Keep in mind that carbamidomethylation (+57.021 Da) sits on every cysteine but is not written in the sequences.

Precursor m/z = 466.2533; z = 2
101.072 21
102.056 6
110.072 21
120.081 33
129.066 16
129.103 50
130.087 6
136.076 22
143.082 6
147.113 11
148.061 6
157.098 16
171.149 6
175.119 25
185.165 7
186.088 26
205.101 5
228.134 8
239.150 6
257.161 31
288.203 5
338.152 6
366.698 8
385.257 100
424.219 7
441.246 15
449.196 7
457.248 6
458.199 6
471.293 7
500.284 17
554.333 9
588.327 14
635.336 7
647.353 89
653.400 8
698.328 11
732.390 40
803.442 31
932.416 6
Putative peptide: GAGVFDPLR
Conf.: 0.99
Explained intensity: 61%
Backbone bonds with an ion: 7 of 8
Source protein: Eukaryotic translation initiation factor 3 subunit 7-like protein (Tb06.26G9.950, Q587A3)
Protein's organism: Trypanosoma brucei
Order taken from the database: G1-A2
Explained peaks:
y3 385.26
y5 647.35
int(GV-CO) 129.10
Imm-F 120.08
y7 803.44
b3 186.09
y1 175.12
a2 101.07
y4 500.28
b2 129.07
int(GV) 157.10
int(AGV) 228.13
prec-H2O^2 457.25
y2 288.20

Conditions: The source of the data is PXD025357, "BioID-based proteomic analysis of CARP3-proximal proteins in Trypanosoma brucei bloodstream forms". The specimen is from Trypanosoma brucei. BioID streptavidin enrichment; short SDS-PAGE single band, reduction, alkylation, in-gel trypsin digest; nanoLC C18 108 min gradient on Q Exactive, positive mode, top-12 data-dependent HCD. The protein sample was treated with trypsin for digestion. Acquired on Q Exactive. Where isotope peaks gave a fragment's charge, it was converted to its singly charged m/z.